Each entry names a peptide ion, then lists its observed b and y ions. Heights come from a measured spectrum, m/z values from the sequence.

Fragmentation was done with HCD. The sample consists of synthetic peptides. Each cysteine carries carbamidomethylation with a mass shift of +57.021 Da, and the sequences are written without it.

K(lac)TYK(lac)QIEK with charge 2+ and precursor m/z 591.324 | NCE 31
[880.477, 999] y6,
[147.113, 703] y1,
[981.525, 557] y7,
[276.155, 411] y2,
[717.414, 309] y5,
[389.239, 256] y3,
[302.171, 255] b2,
[440.742, 223] y6 2+,
[517.298, 214] y4,
[465.234, 192] b3,
[333.179, 88] b4 2+,
[793.409, 52] b5,
[665.350, 52] b4,
[906.493, 43] b6,
[1035.536, 38] b7

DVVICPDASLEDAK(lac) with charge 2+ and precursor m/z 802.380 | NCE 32
[1017.474, 999] y9,
[314.171, 848] b3,
[215.103, 738] b2,
[805.394, 167] y7,
[427.255, 166] b4,
[647.325, 120] y5,
[534.241, 115] y4,
[734.357, 102] y6,
[920.421, 101] y8,
[403.201, 62] y7 2+,
[957.435, 51] b9,
[509.240, 36] y9 2+,
[589.256, 21] y10 2+,
[290.171, 21] y2,
[1199.561, 16] b11,
[1290.588, 12] y11

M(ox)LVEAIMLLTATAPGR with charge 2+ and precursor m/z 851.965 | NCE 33
[1343.735, 999] y13,
[1030.568, 899] b9,
[1030.571, 899] y10,
[1143.655, 804] y11,
[786.447, 711] y8,
[360.195, 674] b3,
[673.359, 622] b6,
[673.363, 622] y7,
[175.119, 569] y1,
[261.127, 547] b2,
[899.531, 543] y9,
[1214.693, 520] y12,
[1442.804, 461] y14,
[329.193, 433] y3,
[560.275, 242] b5,
[501.278, 194] y5,
[400.230, 140] y4,
[489.238, 99] b4

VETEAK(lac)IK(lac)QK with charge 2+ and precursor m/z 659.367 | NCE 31
[229.118, 999] b2,
[859.525, 753] y6,
[1089.615, 688] y8,
[475.287, 630] y3,
[588.372, 483] y4,
[788.488, 434] y5,
[147.113, 313] y1,
[330.166, 239] b3,
[988.567, 234] y7,
[275.171, 206] y2,
[1218.658, 139] y9,
[545.311, 125] y8 2+,
[430.266, 57] y6 2+,
[459.209, 45] b4,
[494.787, 41] y7 2+,
[730.362, 29] b6,
[394.747, 27] y5 2+,
[530.246, 23] b5,
[843.446, 3] b7,
[1043.562, 2] b8

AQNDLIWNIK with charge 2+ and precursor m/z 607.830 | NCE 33
[560.319, 999] y4,
[1015.557, 840] y8,
[200.103, 737] b2,
[673.403, 539] y5,
[374.240, 437] y3,
[786.487, 331] y6,
[901.514, 270] y7,
[147.113, 262] y1,
[260.197, 207] y2,
[429.173, 120] b4,
[314.146, 93] b3,
[542.257, 55] b5,
[451.261, 12] y7 2+